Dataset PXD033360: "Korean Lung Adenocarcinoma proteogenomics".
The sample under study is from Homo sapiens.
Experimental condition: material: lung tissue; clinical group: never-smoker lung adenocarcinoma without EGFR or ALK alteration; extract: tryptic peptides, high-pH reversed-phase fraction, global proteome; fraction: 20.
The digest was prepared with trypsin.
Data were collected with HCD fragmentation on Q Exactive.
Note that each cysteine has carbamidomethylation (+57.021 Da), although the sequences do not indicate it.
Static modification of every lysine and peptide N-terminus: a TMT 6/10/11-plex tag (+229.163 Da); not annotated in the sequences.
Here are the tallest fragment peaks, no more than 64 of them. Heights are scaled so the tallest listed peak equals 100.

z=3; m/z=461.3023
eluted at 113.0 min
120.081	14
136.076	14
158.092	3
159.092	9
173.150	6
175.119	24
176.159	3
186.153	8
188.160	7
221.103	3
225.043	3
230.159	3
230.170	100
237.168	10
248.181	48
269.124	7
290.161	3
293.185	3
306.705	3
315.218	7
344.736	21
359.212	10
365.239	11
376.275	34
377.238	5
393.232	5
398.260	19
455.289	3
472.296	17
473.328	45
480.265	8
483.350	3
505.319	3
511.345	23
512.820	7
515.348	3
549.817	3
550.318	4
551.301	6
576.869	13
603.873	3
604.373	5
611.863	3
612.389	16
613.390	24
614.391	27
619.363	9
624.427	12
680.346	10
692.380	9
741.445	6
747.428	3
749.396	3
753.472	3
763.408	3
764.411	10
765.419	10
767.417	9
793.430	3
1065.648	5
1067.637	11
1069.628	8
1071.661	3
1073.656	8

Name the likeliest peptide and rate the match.
PALLERPK, 99%

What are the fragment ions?
230.170 whole tag, 237.168 y2^2+, 306.705 y3-NH3^2+, 315.218 y3^2+, 376.275 y1, 398.260 b2, 455.289 b6^2+, 473.328 y2, 483.350 a3, 511.345 b3, 624.427 b4, 741.445 y4-NH3, 753.472 b5

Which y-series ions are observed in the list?
y1, y2 and y3.

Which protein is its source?
G protein pathway suppressor 2 (GPS2, Q13227), residues 2 to 9.

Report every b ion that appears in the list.
b2, b3, b4, b5 and b6.